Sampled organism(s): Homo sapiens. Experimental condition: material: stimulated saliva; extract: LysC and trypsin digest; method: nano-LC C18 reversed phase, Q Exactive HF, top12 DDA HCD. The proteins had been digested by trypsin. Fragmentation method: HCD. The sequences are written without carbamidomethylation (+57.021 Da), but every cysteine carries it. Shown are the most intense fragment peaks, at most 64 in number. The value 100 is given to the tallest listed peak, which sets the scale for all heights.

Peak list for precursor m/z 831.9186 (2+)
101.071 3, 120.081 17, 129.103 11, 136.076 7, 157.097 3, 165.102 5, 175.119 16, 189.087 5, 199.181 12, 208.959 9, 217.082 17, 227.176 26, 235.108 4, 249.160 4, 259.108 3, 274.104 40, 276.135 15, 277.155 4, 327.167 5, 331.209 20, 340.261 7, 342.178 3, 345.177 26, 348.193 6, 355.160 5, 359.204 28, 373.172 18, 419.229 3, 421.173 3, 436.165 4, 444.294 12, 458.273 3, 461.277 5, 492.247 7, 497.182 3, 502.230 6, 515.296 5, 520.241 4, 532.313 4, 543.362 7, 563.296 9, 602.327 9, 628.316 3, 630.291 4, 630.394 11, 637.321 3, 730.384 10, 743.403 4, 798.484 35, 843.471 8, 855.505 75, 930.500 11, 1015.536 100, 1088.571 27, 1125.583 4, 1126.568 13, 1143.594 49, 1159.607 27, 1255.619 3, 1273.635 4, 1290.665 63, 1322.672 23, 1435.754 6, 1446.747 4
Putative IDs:
1. SQ[Deamidated]GVFQCGPASVIGVR (0.99)
Error: +1.9 ppm
Backbone bonds with an ion: 12 of 15
Protein match: Protein-glutamine gamma-glutamyltransferase E (TGM3, Q08188)
Residues: 361-376
Precursor neutral mass: 1661.823 Da
Residues the ladder does not order: S1-Q2, P9-A10, G14-V15
Peak labels: {"y(1)": 175.119, "y(3)": 331.209, "y(4)": 444.294, "y(5)": 543.362, "y(6)": 630.394, "y(8)": 798.484, "y(9)": 855.505, "y(10)": 1015.536, "y(11)": 1143.594, "y(12)": 1290.665, "y(14)": 1446.747, "b(2)": 217.082, "b(3)": 274.104, "b(4)": 373.172, "b(5)": 520.241, "y(11)-H2O": 1125.583, "y(11)-NH3": 1126.568, "y(11)-H2O++": 563.296, "y(12)-NH3": 1273.635, "y(12)-NH3++": 637.321, "b(4)-H2O": 355.160, "b(5)-H2O": 502.230, "b(6)-H2O": 630.291, "a(2)": 189.087, "a(4)": 345.177, "a(5)": 492.247, "int. GV-CO": 129.103, "int. GV": 157.097, "int. FQ": 276.135, "int. FQC": 436.165, "immonium Q": 101.071, "immonium F": 120.081}